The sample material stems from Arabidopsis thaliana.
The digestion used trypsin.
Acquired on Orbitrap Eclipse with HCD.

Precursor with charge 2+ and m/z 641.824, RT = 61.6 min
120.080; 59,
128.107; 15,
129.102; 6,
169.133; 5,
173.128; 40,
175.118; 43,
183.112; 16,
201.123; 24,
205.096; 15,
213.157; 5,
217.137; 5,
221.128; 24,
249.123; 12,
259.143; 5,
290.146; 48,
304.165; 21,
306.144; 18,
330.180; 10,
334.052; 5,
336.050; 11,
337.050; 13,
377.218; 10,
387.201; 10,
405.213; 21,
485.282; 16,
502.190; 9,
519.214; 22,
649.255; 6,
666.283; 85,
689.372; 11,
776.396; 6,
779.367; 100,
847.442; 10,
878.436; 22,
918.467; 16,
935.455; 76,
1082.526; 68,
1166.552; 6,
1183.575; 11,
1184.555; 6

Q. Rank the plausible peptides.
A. VTFGVLFNDDR
Confidence: near certain, 99%

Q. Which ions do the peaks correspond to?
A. 120.08 is imm. F; 173.13 is a2; 175.12 is y1; 183.11 is b2-H2O; 201.12 is b2; 205.10 is internal FG; 213.16 is internal VL; 221.13 is internal TF-CO; 249.12 is internal TF; 290.15 is y2; 304.17 is internal FGV; 306.14 is internal TFG; 330.18 is b3-H2O; 377.22 is a4; 387.20 is b4-H2O; 405.21 is b4; 502.19 is y4-NH3; 519.21 is y4; 649.26 is y5-NH3; 666.28 is y5; 779.37 is y6; 878.44 is y7; 935.46 is y8; 1082.53 is y9; 1166.55 is y10-NH3; 1183.58 is y10